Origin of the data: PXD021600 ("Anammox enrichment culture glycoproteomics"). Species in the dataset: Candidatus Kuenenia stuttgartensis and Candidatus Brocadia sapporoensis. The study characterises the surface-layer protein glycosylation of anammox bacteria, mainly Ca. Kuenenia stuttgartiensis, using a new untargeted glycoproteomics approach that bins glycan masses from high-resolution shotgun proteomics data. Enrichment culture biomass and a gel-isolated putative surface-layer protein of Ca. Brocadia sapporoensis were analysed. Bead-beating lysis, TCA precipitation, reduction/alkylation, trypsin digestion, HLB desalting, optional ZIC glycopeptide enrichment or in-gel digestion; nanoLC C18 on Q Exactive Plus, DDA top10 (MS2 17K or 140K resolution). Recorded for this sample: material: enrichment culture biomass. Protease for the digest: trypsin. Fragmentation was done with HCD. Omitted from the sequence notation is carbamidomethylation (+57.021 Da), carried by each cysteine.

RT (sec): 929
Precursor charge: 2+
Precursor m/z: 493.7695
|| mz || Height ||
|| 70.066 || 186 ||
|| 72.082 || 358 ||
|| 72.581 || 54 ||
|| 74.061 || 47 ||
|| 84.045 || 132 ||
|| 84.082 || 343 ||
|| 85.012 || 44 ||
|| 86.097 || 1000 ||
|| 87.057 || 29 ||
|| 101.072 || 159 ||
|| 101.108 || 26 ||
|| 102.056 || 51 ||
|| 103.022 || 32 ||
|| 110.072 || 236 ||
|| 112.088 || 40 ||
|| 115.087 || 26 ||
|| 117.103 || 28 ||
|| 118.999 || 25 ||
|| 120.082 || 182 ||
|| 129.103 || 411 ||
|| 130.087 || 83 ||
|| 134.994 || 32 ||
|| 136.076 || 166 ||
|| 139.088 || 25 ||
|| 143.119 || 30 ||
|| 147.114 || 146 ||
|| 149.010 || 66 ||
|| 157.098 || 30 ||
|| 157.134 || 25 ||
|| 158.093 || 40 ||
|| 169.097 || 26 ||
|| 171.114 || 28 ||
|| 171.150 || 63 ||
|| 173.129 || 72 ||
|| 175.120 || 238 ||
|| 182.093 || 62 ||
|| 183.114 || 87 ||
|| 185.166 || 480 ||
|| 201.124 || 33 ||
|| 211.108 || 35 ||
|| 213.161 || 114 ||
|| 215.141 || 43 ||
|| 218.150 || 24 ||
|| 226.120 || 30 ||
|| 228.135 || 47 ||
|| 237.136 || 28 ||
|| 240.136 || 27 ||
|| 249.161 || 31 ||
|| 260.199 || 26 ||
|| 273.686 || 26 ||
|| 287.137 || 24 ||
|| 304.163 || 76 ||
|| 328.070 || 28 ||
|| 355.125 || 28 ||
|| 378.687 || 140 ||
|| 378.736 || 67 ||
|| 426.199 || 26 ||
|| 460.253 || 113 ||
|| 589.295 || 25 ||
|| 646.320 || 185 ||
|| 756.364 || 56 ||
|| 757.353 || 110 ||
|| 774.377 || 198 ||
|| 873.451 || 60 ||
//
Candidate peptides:
#1 IVQGEGVER	near certain
Chemical formula: C41H71N13O15; Theoretical neutral mass: 985.5193 Da; Mass error: +5.3 ppm; Matched intensity: 61%; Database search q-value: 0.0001; Protein: Large ribosomal subunit protein bL19 (RPL19, Q1Q245); Species: Kuenenia stuttgartiensis; Precursor neutral mass: 985.524 Da; Order taken from the database: G6-V7
Fragment assignments: V immonium at 72.082, E-H2O immonium at 84.045, L/I immonium at 86.097, Q immonium at 101.072, E immonium at 102.056, R-NH3 immonium at 112.088, internal GV-CO at 129.103, internal GV at 157.098, y1-NH3 at 158.093, y1 at 175.120, a2 at 185.166, b2 at 213.161, internal VQ at 228.135, y2-NH3 at 287.137, y2 at 304.163, y7-H2O²⁺ at 378.687, y4 at 460.253, y5 at 589.295, y6 at 646.320, y7-H2O at 756.364, y7-NH3 at 757.353, y7 at 774.377, y8 at 873.451